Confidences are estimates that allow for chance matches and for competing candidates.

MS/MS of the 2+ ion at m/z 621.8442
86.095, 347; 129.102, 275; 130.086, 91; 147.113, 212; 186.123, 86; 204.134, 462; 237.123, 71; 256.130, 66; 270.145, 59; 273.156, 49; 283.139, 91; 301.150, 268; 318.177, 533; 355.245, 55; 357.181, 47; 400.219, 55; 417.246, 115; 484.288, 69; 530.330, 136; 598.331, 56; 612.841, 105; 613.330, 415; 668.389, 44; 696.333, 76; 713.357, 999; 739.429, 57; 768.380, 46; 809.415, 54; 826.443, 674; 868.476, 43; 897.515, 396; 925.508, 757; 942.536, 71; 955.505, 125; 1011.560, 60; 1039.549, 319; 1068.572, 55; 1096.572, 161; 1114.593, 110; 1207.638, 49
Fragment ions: 86.095 (imm L/I); 129.102 (y(1)-H2O); 130.086 (y(1)-NH3); 147.113 (y(1)); 186.123 (y(2)-H2O); 204.134 (y(2)); 301.150 (y(3)-NH3); 318.177 (y(3)); 355.245 (b(3)); 357.181 (b(6)++); 400.219 (y(4)-NH3); 417.246 (y(4)); 484.288 (b(4)); 530.330 (y(5)); 598.331 (b(5)); 612.841 (parent-H2O++); 613.330 (parent-NH3++); 696.333 (b(6)-NH3); 713.357 (b(6)); 809.415 (b(7)-NH3); 826.443 (b(7)); 897.515 (a(8)); 925.508 (b(8)); 1011.560 (a(9)); 1039.549 (b(9)); 1068.572 (y(10)-H2O); 1096.572 (b(10))
Peptide candidates: {"RVVENDLVNGK": 0.99}
Mods: none
Precursor error: +0.8 ppm
Intensity explained: 89%
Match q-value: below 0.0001
Protein: Phosphoribulokinase/uridine kinase domain-containing protein (SMACR_05577, A0A8S8ZCX4)
Residues: 213-223
Organism: Sordaria macrospora

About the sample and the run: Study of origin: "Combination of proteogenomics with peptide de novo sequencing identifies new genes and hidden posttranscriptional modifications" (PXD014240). The sample was sourced from Sordaria macrospora. Conditions of this sample: strain: R19027 (wild type); genotype: wild type; genome: PRJNA391581; material: mycelium; time: 7 days; medium: BMM liquid medium; method: trypsin digestion, pH 8. Digested with trypsin.